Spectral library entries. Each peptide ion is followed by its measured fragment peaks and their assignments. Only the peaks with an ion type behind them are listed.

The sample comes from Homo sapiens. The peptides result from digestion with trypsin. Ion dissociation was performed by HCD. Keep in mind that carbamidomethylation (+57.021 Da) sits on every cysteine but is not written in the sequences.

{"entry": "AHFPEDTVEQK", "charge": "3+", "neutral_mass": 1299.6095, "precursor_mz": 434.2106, "ms2": [[101.071, 29, "Imm-Q"], [102.055, 47, "Imm-E"], [110.071, 38, "Imm-H"], [120.081, 54, "Imm-F"], [129.102, 100, "y1-H2O"], [130.086, 48, "y1-NH3"], [147.113, 64, "y1"], [173.128, 20, "int. TV-CO"], [181.109, 8, "a2"], [201.123, 16, "int. TV"], [209.103, 65, "b2"], [229.118, 8, "int. VE"], [257.160, 14, "y2-H2O"], [258.144, 32, "y2-NH3"], [275.171, 24, "y2"], [356.171, 99, "b3"], [374.171, 7, "int. FPE"], [386.203, 74, "y3-H2O"], [404.213, 24, "y3"], [464.219, 9, "y8-H2O++"], [503.281, 45, "y4"], [582.268, 17, "b5"], [604.331, 20, "y5"], [697.289, 16, "b6"], [701.345, 9, "y6-H2O"], [719.358, 16, "y6"], [780.333, 14, "b7-H2O"], [798.332, 8, "b7"]]}
Probability: 99%

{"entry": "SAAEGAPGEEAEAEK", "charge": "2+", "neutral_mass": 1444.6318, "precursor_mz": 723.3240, "ms2": [[129.102, 4, "y1-H2O"], [130.086, 4, "y1-NH3"], [131.081, 4, "a2"], [143.082, 3, "int. AA"], [147.113, 6, "y1"], [159.076, 21, "b2"], [173.092, 4, "int. AE-CO"], [201.087, 12, "int. AE"], [212.103, 5, "b3-H2O"], [230.113, 14, "b3"], [258.108, 14, "int. AEG"], [329.147, 4, "int. AAEG"], [331.160, 3, "a4"], [341.145, 3, "b4-H2O"], [347.192, 3, "y3"], [359.157, 4, "b4"], [398.166, 16, "b5-H2O"], [413.166, 4, "int. PGEE"], [416.177, 7, "b5"], [459.220, 6, "a6"], [469.205, 9, "b6-H2O"], [476.235, 4, "y4"], [480.220, 15, "y9++"], [487.215, 8, "b6"], [547.271, 3, "y5"], [613.244, 5, "int. PGEEAE"], [676.317, 3, "y6"], [862.375, 5, "y8"], [959.430, 100, "y9"], [1030.459, 7, "y10"], [1087.487, 22, "y11"], [1287.580, 3, "y13"]]}
Probability: 99%

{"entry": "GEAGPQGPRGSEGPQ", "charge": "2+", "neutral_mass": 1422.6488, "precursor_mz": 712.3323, "ms2": [[101.071, 21, "Imm-Q"], [147.076, 24, "y1"], [155.081, 23, "int. GP"], [159.077, 17, "a2"], [187.072, 26, "b2"], [226.118, 24, "y2-H2O"], [227.102, 13, "y2-NH3"], [244.129, 99, "y2"], [258.107, 18, "b3"], [301.150, 44, "y3"], [412.182, 13, "b5"], [546.755, 28, "y11-NH3++"], [555.272, 92, "y11++"], [583.777, 37, "y12++"], [619.296, 36, "y13++"], [694.310, 17, "b8"], [703.328, 16, "p-H2O++"], [703.830, 44, "p-NH3++"], [827.390, 44, "y8"], [866.399, 18, "y9-H2O"], [884.424, 100, "y9"], [994.461, 22, "b11"], [1012.464, 16, "y10"], [1109.516, 36, "y11"], [1123.495, 48, "b12"], [1180.517, 57, "b13"]]}
Probability: 99%

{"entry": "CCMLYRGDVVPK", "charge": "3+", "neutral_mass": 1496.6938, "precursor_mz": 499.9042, "ms2": [[104.053, 12, "Imm-M"], [129.102, 66, "y1-H2O"], [130.086, 23, "y1-NH3"], [133.043, 30, "a1"], [136.075, 23, "Imm-Y"], [147.112, 42, "y1"], [226.155, 31, "y2-H2O"], [244.165, 100, "y2"], [321.068, 17, "b2"], [452.109, 7, "b3"], [467.257, 12, "y8++"], [523.804, 11, "y9++"], [528.705, 29, "b8++"], [578.233, 7, "b9++"], [589.325, 17, "y10++"], [1056.405, 15, "b8"], [1155.465, 15, "b9"]]}
Probability: 99%